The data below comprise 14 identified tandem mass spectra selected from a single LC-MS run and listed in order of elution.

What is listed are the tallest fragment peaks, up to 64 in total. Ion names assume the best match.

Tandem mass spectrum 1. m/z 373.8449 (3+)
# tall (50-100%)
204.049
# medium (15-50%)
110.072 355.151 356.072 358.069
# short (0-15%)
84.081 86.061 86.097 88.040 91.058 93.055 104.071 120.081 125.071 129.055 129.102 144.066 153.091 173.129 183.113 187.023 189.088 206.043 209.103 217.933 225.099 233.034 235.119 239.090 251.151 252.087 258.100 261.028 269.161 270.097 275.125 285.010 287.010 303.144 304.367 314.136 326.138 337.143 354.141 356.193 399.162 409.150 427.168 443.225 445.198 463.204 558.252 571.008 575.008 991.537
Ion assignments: 269.161 -> y2 +HL | 356.193 -> y3 +S | 443.225 -> y4 +S | 558.252 -> y5 +D | 275.125 -> b2 +HH | 463.204 -> b4 +ST | 251.151 -> y2-H2O | 445.198 -> b4-H2O | 86.097 -> Imm-L/I | 88.040 -> Imm-D | 110.072 -> Imm-H
Ranked matches:
  HHSTVDSSHL (firm, 99%)
Elemental formula: C46H70N16O17; Theoretical neutral mass: 1118.5105 Da; Precursor mass error: +2.1 ppm

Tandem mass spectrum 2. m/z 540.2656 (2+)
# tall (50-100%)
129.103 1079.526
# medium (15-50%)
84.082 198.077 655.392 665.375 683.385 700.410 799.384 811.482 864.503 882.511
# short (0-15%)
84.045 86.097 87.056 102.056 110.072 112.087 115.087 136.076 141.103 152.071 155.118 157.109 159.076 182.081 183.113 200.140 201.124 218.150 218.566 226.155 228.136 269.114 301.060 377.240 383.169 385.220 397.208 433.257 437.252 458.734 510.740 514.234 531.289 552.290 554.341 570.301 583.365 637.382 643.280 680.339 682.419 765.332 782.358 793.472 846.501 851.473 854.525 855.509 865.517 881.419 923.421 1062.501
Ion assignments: 182.081 -> y1 +Y | 437.252 -> y3 +RV | 680.339 -> y5 +NE | 923.421 -> y8 +AGD | 514.234 -> b5 | 643.280 -> b6 +E | 799.384 -> b7 +R | 383.169 -> b4-NH3 | 782.358 -> b7-NH3 | 881.419 -> b8-NH3 | 1079.526 -> prec | 84.045 -> Imm-E-H2O | 87.056 -> Imm-N | 102.056 -> Imm-E | 112.087 -> Imm-R-NH3 | 136.076 -> Imm-Y
Ranked matches:
  RAGDNERVY (good, 90%)
Elemental formula: C44H70N16O16; Theoretical neutral mass: 1078.5156 Da; Precursor mass error: +1.0 ppm

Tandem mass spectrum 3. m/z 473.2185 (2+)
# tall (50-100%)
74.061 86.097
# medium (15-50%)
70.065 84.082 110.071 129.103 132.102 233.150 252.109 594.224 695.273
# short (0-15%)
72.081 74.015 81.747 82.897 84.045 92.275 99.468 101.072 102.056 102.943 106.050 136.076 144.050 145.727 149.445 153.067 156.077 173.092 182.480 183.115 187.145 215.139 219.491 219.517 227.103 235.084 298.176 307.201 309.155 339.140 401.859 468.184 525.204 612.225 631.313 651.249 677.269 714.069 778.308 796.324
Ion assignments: 132.102 -> y1 +L | 233.150 -> y2 +T | 252.109 -> b2 +NH | 339.140 -> b3 +S | 468.184 -> b4 +E | 525.204 -> b5 +G | 612.225 -> b6 +S | 215.139 -> y2-H2O | 235.084 -> b2-NH3 | 594.224 -> b6-H2O | 695.273 -> b7-H2O | 796.324 -> b8-H2O | 74.061 -> Imm-T | 84.045 -> Imm-E-H2O | 86.097 -> Imm-L/I | 102.056 -> Imm-E | 110.071 -> Imm-H
Ranked matches:
  NHSEGSTTL (firm, 99%)
Elemental formula: C37H60N12O17; Theoretical neutral mass: 944.4199 Da; Precursor mass error: +2.7 ppm

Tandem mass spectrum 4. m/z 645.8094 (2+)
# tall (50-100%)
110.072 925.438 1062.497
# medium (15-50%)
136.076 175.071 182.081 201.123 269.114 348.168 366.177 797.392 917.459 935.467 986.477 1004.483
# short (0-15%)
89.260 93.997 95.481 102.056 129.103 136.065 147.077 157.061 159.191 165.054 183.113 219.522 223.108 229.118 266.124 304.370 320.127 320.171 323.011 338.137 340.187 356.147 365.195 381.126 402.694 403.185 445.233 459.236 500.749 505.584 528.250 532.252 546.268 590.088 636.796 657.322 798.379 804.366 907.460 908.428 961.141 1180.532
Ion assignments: 182.081 -> y1 +Y | 269.114 -> y2 +S | 356.147 -> y3 +S | 925.438 -> y8 | 1062.497 -> y9 +H | 229.118 -> b2 +EV | 366.177 -> b3 +H | 935.467 -> b8 | 338.137 -> y3-H2O | 348.168 -> b3-H2O | 402.694 -> b7-H2O 2+ | 403.185 -> b7-NH3 2+ | 917.459 -> b8-H2O | 459.236 -> b8-H2O 2+ | 1004.483 -> b9-H2O | 546.268 -> b10-H2O 2+ | 102.056 -> a1 | 201.123 -> a2 | 636.796 -> prec-H2O 2+ | 147.077 -> internal-SS-CO | 157.061 -> internal-SS-H2O | 175.071 -> internal-SS | 266.124 -> internal-HQ | 365.195 -> internal-VHQ | 110.072 -> Imm-H | 136.076 -> Imm-Y
Ranked matches:
  EVHQRDGLSSY (firm, 99%)
Elemental formula: C54H83N17O20; Theoretical neutral mass: 1289.6000 Da; Precursor mass error: +3.3 ppm

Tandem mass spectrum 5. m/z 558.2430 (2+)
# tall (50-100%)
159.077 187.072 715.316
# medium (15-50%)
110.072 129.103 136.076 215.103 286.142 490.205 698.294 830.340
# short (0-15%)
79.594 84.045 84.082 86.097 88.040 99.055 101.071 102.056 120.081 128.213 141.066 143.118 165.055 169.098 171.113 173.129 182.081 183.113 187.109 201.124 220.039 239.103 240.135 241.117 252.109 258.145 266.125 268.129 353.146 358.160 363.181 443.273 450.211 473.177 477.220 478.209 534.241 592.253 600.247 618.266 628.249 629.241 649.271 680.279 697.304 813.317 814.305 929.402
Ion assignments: 182.081 -> y1 +Y | 239.103 -> y2 +G | 353.146 -> y3 +N | 490.205 -> y4 +H | 618.266 -> y5 +Q | 715.316 -> y6 +P | 358.160 -> y6 2+ | 830.340 -> y7 +D | 929.402 -> y8 +V | 187.072 -> b2 +DA | 286.142 -> b3 +V | 473.177 -> y4-NH3 | 698.294 -> y6-NH3 | 813.317 -> y7-NH3 | 268.129 -> b3-H2O | 88.040 -> a1 | 159.077 -> a2 | 258.145 -> a3 | 143.118 -> internal-AV-CO | 171.113 -> internal-AV | 187.109 -> internal-VD-CO | 215.103 -> internal-VD | 252.109 -> internal-HN | 266.125 -> internal-QH | 363.181 -> internal-PQH | 477.220 -> internal-PQHN | 534.241 -> internal-PQHNG | 84.045 -> Imm-Q-NH3 | 101.071 -> Imm-Q | 110.072 -> Imm-H | 136.076 -> Imm-Y
Ranked matches:
  DAVDPQHNGY (firm, 99%)
Elemental formula: C47H66N14O18; Theoretical neutral mass: 1114.4680 Da; Precursor mass error: +3.1 ppm

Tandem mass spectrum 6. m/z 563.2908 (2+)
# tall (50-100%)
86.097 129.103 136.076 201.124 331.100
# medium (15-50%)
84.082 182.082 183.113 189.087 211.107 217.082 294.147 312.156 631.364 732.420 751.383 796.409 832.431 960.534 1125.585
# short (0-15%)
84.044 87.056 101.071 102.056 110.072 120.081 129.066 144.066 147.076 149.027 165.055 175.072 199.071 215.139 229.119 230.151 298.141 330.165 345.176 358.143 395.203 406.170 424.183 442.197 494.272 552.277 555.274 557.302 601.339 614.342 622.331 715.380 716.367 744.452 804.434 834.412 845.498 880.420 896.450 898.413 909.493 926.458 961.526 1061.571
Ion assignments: 294.147 -> y2 +KM[Oxidation] | 796.409 -> y6 | 909.493 -> y7 +I | 217.082 -> b2 +DT | 330.165 -> b3 +I | 557.302 -> b5 +AR | 832.431 -> b7 +FQ | 960.534 -> b8 +K | 102.056 -> y1-CH4SO | 230.151 -> y2-CH4SO | 845.498 -> y7-CH4SO | 199.071 -> b2-H2O | 312.156 -> b3-H2O | 189.087 -> a2 | 804.434 -> a7 | 84.044 -> Imm-Q-NH3 | 84.082 -> Imm-K-NH3 | 86.097 -> Imm-L/I | 101.071 -> Imm-Q | 120.081 -> Imm-F
Ranked matches:
  DTIARFQKM[Oxidation] (firm, 99%)
Elemental formula: C48H80N14O15S; Theoretical neutral mass: 1124.5648 Da; Precursor mass error: +2.0 ppm

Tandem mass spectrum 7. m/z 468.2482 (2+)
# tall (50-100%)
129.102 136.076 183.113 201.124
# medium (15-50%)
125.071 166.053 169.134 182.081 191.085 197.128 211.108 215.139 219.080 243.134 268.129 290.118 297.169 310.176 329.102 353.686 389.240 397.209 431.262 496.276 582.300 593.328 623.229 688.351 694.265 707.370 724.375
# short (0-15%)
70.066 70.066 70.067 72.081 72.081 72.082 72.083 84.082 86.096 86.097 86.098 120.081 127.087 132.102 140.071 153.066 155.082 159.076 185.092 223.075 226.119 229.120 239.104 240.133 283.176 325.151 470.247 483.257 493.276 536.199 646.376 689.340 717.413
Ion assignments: 132.102 -> y1 +L | 389.240 -> y3 +KE | 646.376 -> y6 +TGV | 717.413 -> y7 +A | 219.080 -> b2 +M[Oxidation]A | 290.118 -> b3 +A | 243.134 -> y2-H2O | 155.082 -> b2-CH4SO | 226.119 -> b3-CH4SO | 483.257 -> b6-CH4SO | 191.085 -> a2 | 72.081 -> Imm-V | 84.082 -> Imm-K-NH3 | 86.096 -> Imm-L/I
Ranked matches:
  M[Oxidation]AATGVKEL (good, 90%)
Elemental formula: C39H70N10O14S; Theoretical neutral mass: 934.4794 Da; Precursor mass error: +2.6 ppm

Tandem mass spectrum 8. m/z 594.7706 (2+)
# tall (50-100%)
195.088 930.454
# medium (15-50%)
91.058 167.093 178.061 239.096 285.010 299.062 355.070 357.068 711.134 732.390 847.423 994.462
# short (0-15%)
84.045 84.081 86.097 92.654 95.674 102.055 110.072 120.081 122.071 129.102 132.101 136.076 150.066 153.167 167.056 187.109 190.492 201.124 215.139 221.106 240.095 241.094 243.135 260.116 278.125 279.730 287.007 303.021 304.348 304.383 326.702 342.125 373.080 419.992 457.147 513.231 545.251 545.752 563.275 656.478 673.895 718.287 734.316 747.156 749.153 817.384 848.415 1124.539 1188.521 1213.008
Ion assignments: 132.101 -> y1 +L | 732.390 -> y6 | 847.423 -> y7 +D | 994.462 -> y8 +M[Oxidation] | 195.088 -> b2 +GH | 342.125 -> b3 +M[Oxidation] | 457.147 -> b4 +D | 243.135 -> y2-H2O | 930.454 -> y8-CH4SO | 278.125 -> b3-CH4SO | 167.093 -> a2 | 84.045 -> Imm-E-H2O | 86.097 -> Imm-L/I | 102.055 -> Imm-E | 110.072 -> Imm-H
Ranked matches:
  GHM[Oxidation]DSRLDEL (good, 90%)
Elemental formula: C47H77N15O19S; Theoretical neutral mass: 1187.5241 Da; Precursor mass error: +2.2 ppm

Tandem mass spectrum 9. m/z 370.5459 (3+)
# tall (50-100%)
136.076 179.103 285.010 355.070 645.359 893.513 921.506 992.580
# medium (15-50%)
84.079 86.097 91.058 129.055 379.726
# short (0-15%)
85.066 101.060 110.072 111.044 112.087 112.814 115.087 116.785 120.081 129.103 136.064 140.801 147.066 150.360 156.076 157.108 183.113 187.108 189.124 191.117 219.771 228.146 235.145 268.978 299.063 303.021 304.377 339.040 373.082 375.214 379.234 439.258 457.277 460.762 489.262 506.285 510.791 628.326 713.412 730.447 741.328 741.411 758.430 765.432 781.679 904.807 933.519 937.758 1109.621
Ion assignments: 189.124 -> y2 +VA | 228.146 -> b2 +RA | 375.214 -> b3 +F | 489.262 -> b4 +N | 645.359 -> b5 +R | 379.726 -> b6 2+ +I | 921.506 -> b7 +Y | 510.791 -> b8 2+ +V | 179.103 -> b3-H2O 2+ | 628.326 -> b5-NH3 | 741.411 -> b6-NH3 | 893.513 -> a7 | 1109.621 -> prec | 86.097 -> Imm-L/I | 112.087 -> Imm-R-NH3 | 120.081 -> Imm-F | 136.076 -> Imm-Y
Ranked matches:
  RAFNRIYVA (firm, 99%)
Elemental formula: C51H80N16O12; Theoretical neutral mass: 1108.6142 Da; Precursor mass error: +1.5 ppm

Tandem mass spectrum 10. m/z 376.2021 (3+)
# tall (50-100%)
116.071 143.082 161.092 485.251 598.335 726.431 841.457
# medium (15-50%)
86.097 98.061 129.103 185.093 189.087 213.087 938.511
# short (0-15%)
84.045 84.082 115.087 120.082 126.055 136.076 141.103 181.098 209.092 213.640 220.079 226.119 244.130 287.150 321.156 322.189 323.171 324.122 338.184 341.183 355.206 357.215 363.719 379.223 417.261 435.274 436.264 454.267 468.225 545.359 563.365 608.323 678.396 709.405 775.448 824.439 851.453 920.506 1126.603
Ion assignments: 338.184 -> y2 +RY | 485.251 -> y3 +F | 598.335 -> y4 +I | 726.431 -> y5 +K | 363.719 -> y5 2+ | 841.457 -> y6 +D | 938.511 -> y7 +P | 189.087 -> b2 +ST | 321.156 -> y2-NH3 | 468.225 -> y3-NH3 | 709.405 -> y5-NH3 | 355.206 -> y5-NH3 2+ | 824.439 -> y6-NH3 | 920.506 -> y7-H2O | 161.092 -> a2 | 185.093 -> internal-PD-CO | 213.087 -> internal-PD | 244.130 -> internal-DK | 341.183 -> internal-PDK | 357.215 -> internal-DKI | 417.261 -> internal-IFR | 454.267 -> internal-PDKI | 545.359 -> internal-KIFR | 84.082 -> Imm-K-NH3 | 86.097 -> Imm-L/I | 120.082 -> Imm-F | 136.076 -> Imm-Y
Ranked matches:
  STPDKIFRY (firm, 99%)
Elemental formula: C52H79N13O15; Theoretical neutral mass: 1125.5819 Da; Precursor mass error: +2.3 ppm

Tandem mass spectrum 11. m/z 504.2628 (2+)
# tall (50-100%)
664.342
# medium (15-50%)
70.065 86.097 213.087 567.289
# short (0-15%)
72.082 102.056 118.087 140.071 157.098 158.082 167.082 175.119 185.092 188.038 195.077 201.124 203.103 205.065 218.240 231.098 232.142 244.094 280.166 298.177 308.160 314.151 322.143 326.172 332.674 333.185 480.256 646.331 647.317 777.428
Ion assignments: 175.119 -> y1 +R | 232.142 -> y2 +G | 333.185 -> y3 +T | 480.256 -> y4 +F | 567.289 -> y5 +S | 664.342 -> y6 +P | 332.674 -> y6 2+ | 777.428 -> y7 +I | 231.098 -> b2 +ET | 646.331 -> y6-H2O | 647.317 -> y6-NH3 | 213.087 -> b2-H2O | 326.172 -> b3-H2O | 102.056 -> a1 | 203.103 -> a2 | 157.098 -> internal-PS-CO | 167.082 -> internal-PS-H2O | 185.092 -> internal-PS | 280.166 -> internal-IPS-H2O | 298.177 -> internal-IPS | 70.065 -> Imm-P | 86.097 -> Imm-L/I
Ranked matches:
  ETIPSFTGR (firm, 99%)
Elemental formula: C44H70N12O15; Theoretical neutral mass: 1006.5084 Da; Precursor mass error: +2.7 ppm

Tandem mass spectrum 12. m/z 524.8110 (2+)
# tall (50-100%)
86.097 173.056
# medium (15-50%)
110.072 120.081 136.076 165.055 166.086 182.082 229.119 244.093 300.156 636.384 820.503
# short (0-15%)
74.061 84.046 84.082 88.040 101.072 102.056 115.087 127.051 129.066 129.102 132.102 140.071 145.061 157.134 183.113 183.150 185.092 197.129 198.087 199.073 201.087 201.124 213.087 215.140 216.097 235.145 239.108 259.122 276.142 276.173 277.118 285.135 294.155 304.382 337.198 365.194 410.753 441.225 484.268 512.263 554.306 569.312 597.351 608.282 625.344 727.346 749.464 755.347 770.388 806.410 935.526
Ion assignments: 182.082 -> y1 +Y | 636.384 -> y5 | 749.464 -> y6 +L | 820.503 -> y7 +A | 410.753 -> y7 2+ | 935.526 -> y8 +D | 229.119 -> b2 +LD | 300.156 -> b3 +A | 201.124 -> a2 | 84.082 -> Imm-K-NH3 | 86.097 -> Imm-L/I | 88.040 -> Imm-D | 136.076 -> Imm-Y
Ranked matches:
  LDALGLKRY (firm, 98%)
Elemental formula: C48H81N13O13; Theoretical neutral mass: 1047.6077 Da; Precursor mass error: -0.2 ppm

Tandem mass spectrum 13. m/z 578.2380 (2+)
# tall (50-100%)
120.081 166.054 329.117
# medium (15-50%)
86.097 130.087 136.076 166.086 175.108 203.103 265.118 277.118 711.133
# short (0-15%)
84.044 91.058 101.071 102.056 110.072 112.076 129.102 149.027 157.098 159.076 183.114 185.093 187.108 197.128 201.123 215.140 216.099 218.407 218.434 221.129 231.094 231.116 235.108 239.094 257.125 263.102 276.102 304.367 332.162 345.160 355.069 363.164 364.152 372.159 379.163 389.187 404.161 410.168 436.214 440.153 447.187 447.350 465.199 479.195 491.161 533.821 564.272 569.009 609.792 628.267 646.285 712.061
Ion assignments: 166.054 -> y1 +M[Oxidation] | 329.117 -> y2 +Y | 203.103 -> b2 +TT | 465.199 -> b4 +FD | 102.056 -> y1-CH4SO | 265.118 -> y2-CH4SO | 440.153 -> y3-NH3 | 185.093 -> b2-H2O | 332.162 -> b3-H2O | 447.187 -> b4-H2O | 175.108 -> a2 | 216.099 -> internal-SQ | 235.108 -> internal-FS | 263.102 -> internal-FD | 363.164 -> internal-FSQ | 364.152 -> internal-TFD | 379.163 -> internal-SQY | 410.168 -> internal-FDF | 84.044 -> Imm-Q-NH3 | 101.071 -> Imm-Q | 120.081 -> Imm-F | 136.076 -> Imm-Y
Ranked matches:
  TTFDFSQYM[Oxidation] (firm, 98%)
Elemental formula: C52H70N10O18S; Theoretical neutral mass: 1154.4590 Da; Precursor mass error: +2.1 ppm

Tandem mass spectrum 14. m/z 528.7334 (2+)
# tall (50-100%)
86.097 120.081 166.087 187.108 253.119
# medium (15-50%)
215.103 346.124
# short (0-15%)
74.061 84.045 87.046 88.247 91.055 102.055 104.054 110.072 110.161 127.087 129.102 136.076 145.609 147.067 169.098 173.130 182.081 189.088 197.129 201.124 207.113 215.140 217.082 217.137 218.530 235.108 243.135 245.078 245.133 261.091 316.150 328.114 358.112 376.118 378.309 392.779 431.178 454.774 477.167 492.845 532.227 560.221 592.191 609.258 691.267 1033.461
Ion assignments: 166.087 -> y1 +F | 253.119 -> y2 +S | 215.103 -> b2 +DV | 316.150 -> b3 +T | 431.178 -> b4 +D | 560.221 -> b5 +E | 691.267 -> b6 +M | 235.108 -> y2-H2O | 187.108 -> a2 | 532.227 -> a5 | 173.130 -> internal-VT-CO | 189.088 -> internal-TD-CO | 201.124 -> internal-VT | 217.082 -> internal-TD | 217.137 -> internal-ML-CO | 245.078 -> internal-DE | 245.133 -> internal-ML | 261.091 -> internal-EM | 328.114 -> internal-TDE-H2O | 346.124 -> internal-TDE | 376.118 -> internal-DEM | 477.167 -> internal-TDEM | 74.061 -> Imm-T | 84.045 -> Imm-E-H2O | 86.097 -> Imm-L/I | 102.055 -> Imm-E | 104.054 -> Imm-M | 120.081 -> Imm-F
Ranked matches:
  DVTDEMLSF (firm, 99%)
Elemental formula: C45H69N9O18S; Theoretical neutral mass: 1055.4481 Da; Precursor mass error: +3.9 ppm

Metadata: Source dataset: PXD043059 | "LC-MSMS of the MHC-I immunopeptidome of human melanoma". Species of origin: Homo sapiens. The sample: extract: MHC class I immunoprecipitated peptides. Sample preparation did not include digestion with a protease. These spectra were measured on orbitrap.